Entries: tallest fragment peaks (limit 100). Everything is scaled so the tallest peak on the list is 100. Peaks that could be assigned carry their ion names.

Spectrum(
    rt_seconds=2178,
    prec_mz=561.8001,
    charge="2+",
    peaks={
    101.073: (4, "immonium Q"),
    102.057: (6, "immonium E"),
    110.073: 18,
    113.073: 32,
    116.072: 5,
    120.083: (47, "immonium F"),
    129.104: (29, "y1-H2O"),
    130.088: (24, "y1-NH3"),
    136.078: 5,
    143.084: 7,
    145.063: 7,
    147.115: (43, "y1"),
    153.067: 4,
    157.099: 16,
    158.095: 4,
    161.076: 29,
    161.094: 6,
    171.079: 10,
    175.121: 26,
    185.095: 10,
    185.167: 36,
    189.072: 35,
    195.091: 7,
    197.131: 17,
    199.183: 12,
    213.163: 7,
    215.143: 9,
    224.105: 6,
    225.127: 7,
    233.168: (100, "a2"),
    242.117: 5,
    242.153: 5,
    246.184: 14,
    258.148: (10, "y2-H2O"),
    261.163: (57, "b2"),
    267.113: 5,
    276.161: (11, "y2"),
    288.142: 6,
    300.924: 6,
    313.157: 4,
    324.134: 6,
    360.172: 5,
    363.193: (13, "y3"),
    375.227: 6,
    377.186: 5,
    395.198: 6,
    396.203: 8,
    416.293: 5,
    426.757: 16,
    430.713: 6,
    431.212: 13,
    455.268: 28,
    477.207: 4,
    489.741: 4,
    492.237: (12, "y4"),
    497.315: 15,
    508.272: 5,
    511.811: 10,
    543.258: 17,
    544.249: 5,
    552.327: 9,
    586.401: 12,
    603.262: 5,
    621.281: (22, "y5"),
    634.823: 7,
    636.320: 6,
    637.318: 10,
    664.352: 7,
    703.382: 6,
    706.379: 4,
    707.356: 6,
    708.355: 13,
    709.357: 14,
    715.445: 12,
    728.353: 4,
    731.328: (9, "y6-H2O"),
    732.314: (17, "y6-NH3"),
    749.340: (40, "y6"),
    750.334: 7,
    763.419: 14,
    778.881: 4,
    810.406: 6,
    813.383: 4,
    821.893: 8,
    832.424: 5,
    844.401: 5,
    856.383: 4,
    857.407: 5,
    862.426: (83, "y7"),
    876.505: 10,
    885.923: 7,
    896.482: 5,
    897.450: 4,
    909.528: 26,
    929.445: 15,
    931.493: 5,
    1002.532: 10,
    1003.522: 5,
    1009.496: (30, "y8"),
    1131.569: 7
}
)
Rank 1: IFIQEESEK
Match probability: 0.90
Mods: none | Monoisotopic mass: 1121.5605 Da | Mass error: +22.4 ppm | Explained intensity: 41% | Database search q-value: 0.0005 | Source protein: ATP-dependent protease ATPase subunit HslU (hslU, A0AAW8RD43) | Neutral mass: 1121.586 Da | Order taken from the database: none
Probably co-isolated: VIGHEGIGIVK (2+), giving b2 213.163, y2 246.184, y4 416.293, y6 586.401, y7 715.445, b8 763.419, b9 876.505, y9 909.528

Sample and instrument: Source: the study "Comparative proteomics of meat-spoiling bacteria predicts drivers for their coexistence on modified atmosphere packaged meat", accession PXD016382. Proteolysis: trypsin. Instrument and fragmentation method: Q Exactive HF-X, HCD.